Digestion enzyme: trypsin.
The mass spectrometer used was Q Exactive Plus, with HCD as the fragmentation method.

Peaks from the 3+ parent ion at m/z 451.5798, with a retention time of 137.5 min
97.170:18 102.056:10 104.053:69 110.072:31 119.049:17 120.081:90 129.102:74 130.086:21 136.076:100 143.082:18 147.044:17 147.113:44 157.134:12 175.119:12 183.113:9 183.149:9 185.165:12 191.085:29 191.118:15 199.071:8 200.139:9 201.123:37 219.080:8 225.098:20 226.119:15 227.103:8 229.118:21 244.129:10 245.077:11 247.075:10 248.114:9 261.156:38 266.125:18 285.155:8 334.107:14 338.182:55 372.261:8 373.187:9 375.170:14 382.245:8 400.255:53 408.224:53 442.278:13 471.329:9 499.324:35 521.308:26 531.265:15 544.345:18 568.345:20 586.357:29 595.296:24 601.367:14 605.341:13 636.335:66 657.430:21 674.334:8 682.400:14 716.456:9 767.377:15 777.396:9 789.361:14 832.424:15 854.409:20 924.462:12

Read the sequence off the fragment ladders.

The precursor has m/z 451.5798 and charge 3+, which gives a neutral mass of 1351.718 Da.

The y series is read from the C-terminus and starts from water plus a proton (19.018):
y1 147.113: +128.095 = K
y2 261.156: +114.043 = N
y3 408.224: +147.068 = F
y4 521.308: +113.084 = L/I
y5 636.335: +115.027 = D
y6 767.377: +131.042 = M
y7 854.409: +87.032 = S
MH+ - last y ion: 498.32 = residues not identified by this step

b ladder, starting at 1.007 for a proton, read from the N-terminus:
b2 200.139: +199.132 = tentatively A + K, order unknown
b4 400.255: +200.116 = tentatively L/I + S, or T + V, order unknown
b5 499.324: +99.069 = V
b6 586.357: +87.033 = S
b8 832.424: +246.067 = tentatively D + M, order unknown

Partial sequence: (199.132 Da)(200.116 Da)VSMDLFNK. L stands for leucine or isoleucine, which have the same mass.

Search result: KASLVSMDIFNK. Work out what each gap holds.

- KA: calculated 199.132, observed 199.132
- SL: calculated 200.116, observed 200.116
The whole peptide comes to 1351.717 Da, against 1351.718 measured.

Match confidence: 0.99
Annotation: 120.081 -> imm(F) | 129.102 -> y1-H2O | 104.053 -> imm(M) | 636.335 -> y5 | 408.224 -> y3 | 400.255 -> b4 | 147.113 -> y1 | 261.156 -> y2 | 201.123 -> internal SL | 499.324 -> b5 | 191.085 -> internal SM-CO | 586.357 -> b6 | 521.308 -> y4 | 595.296 -> b11-NH3 2+ | 130.086 -> y1-NH3 | 229.118 -> internal DI | 854.409 -> y7 | 568.345 -> b6-H2O | 832.424 -> b8 | 767.377 -> y6 | 334.107 -> internal SMD | 244.129 -> y2-NH3 | 247.075 -> internal MD | 471.329 -> a5 | 183.113 -> b2-NH3 | 200.139 -> b2 | 219.080 -> internal SM | 382.245 -> b4-H2O | 372.261 -> a4